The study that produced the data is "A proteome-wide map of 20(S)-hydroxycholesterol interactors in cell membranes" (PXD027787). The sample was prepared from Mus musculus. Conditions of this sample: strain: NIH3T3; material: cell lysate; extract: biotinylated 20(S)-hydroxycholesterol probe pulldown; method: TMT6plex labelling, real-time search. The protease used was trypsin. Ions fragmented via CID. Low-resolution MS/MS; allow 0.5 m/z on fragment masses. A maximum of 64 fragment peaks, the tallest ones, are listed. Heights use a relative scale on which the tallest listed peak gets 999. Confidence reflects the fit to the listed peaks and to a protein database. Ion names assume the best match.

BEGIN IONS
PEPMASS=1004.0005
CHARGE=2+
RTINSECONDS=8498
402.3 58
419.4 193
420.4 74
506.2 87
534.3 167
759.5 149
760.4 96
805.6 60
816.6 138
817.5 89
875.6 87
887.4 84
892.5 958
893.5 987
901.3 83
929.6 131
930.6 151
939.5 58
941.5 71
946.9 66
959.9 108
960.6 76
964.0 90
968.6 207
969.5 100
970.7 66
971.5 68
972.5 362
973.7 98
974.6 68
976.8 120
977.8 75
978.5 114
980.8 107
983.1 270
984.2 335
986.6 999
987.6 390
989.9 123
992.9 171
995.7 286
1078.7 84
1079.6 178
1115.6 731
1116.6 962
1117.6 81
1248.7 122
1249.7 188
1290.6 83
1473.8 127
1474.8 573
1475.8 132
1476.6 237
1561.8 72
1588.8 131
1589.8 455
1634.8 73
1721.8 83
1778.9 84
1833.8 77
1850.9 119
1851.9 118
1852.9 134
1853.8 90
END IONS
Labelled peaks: y3-NH3 (402.3), y3 (419.4), y3 M+1 (420.4), a3 (506.2), b3 (534.3), b5 (759.5), y6 (805.6), b6 (816.6), y7-NH3 (875.6), y7 (892.5), b7 (929.6), y9 (1078.7), b9 (1115.6), y11 (1248.7), y13 (1473.8), b12 (1475.8), b13 (1588.8)
Leading candidate: [+229.1629]-GSC[+57.0215]PQGLADSSWIPFR
Confidence in the match: firm, 99%
Formula: C86[13C]4H136N23[15N]O26S; Monoisotopic mass: 2005.9883 Da; Precursor mass error: -0.9 ppm; Source protein: C-type mannose receptor 2 (Mrc2, Q64449); Protein positions: 1257-1272